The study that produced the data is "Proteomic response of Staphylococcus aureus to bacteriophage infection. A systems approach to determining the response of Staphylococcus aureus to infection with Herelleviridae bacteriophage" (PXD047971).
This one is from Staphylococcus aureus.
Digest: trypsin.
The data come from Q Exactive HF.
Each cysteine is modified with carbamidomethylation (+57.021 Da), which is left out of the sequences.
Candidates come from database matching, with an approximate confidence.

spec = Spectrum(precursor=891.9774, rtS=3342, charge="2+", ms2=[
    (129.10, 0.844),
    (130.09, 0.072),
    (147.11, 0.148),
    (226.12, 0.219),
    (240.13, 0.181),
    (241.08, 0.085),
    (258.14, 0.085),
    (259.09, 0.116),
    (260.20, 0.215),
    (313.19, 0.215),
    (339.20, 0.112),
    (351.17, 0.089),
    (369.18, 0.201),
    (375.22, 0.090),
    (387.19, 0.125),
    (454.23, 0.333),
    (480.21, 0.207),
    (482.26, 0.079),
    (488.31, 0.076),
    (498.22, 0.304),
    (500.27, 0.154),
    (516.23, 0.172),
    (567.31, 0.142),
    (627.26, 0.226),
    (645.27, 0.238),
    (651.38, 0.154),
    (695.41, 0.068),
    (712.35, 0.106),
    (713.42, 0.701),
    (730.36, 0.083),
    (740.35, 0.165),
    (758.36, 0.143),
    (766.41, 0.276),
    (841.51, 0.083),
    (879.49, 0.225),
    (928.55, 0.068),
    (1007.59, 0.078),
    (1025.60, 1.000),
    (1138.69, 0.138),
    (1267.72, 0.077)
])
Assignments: 147.11 (y1 +K), 260.20 (y2 +I), 375.22 (y3 +D), 488.31 (y4 +I), 713.42 (y6 +PQ), 841.51 (y7 +K), 928.55 (y8 +S), 1025.60 (y9 +P), 1138.69 (y10 +I), 1267.72 (y11 +E), 259.09 (b2 +EE), 387.19 (b3 +K), 516.23 (b4 +E), 645.27 (b5 +E), 758.36 (b6 +I), 129.10 (y1-H2O), 130.09 (y1-NH3), 695.41 (y6-H2O), 1007.59 (y9-H2O), 241.08 (b2-H2O), 369.18 (b3-H2O), 498.22 (b4-H2O), 627.26 (b5-H2O), 740.35 (b6-H2O), 730.36 (a6), 226.12 (internal-PQ), 240.13 (internal-EK-H2O), 258.14 (internal-EK), 313.19 (internal-PSK), 339.20 (internal-PQI), 454.23 (internal-PQID), 500.27 (internal-KEEI), 567.31 (internal-PQIDI), 651.38 (internal-PSKPQI)
First choice: EEKEEIPSKPQIDIK - firm, 99%
PTMs: none; Calculated monoisotopic mass: 1781.9411 Da; Precursor error: -0.5 ppm; Backbone bonds with an ion: 12 of 14; Taxon: Staphylococcus aureus; Observed mass: 1781.940 Da; Order not fixed by the main ion series: P10-Q11